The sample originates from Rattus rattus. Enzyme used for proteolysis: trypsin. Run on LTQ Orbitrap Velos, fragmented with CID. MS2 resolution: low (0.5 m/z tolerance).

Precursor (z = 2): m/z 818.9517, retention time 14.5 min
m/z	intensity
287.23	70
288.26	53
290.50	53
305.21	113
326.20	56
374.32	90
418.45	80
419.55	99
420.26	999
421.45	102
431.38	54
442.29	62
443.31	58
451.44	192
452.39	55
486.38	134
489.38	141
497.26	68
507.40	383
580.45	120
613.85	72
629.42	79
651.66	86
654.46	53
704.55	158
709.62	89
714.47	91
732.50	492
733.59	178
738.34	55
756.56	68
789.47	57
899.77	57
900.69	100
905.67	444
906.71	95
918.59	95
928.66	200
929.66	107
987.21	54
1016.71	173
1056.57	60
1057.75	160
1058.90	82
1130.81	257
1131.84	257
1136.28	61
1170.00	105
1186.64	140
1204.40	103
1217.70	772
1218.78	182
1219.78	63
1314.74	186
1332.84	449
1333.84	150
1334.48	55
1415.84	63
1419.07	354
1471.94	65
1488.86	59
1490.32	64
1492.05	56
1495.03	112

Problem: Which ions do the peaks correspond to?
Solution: y1 +K[iTRAQ8plex] = 451.44; y2 +E = 580.45; y3 +E = 709.62; y5 +PV = 905.67; y7 +PQ = 1130.81; y8 +S = 1217.70; b1 +[iTRAQ8plex]-D = 420.26; b2 +S = 507.40; b4 +PQ = 732.50; b6 +PV = 928.66; b7 +E = 1057.75; b8 +E = 1186.64; y6-NH3 = 1016.71; b2-H2O = 489.38; b4-H2O = 714.47; b1 iso1 = 421.45; y1 iso1 = 452.39; b4 iso1 = 733.59; y5 iso1 = 906.71; b6 iso1 = 929.66; b7 iso1 = 1058.90; y8 iso1 = 1218.78

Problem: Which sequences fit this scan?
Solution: [iTRAQ8plex]-DSPQPVEEK[iTRAQ8plex]
How sure: 99%

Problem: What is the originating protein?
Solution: RCG37273, isoform CRA_a (Uqcc1, M0RAB6, Rattus norvegicus), residues 81 to 89 (shared; other genes: 1).

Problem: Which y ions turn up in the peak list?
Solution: y1, y2, y3, y5, y7 and y8.

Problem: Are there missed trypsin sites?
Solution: Zero.

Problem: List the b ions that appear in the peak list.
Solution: b1, b2, b4, b6, b7 and b8.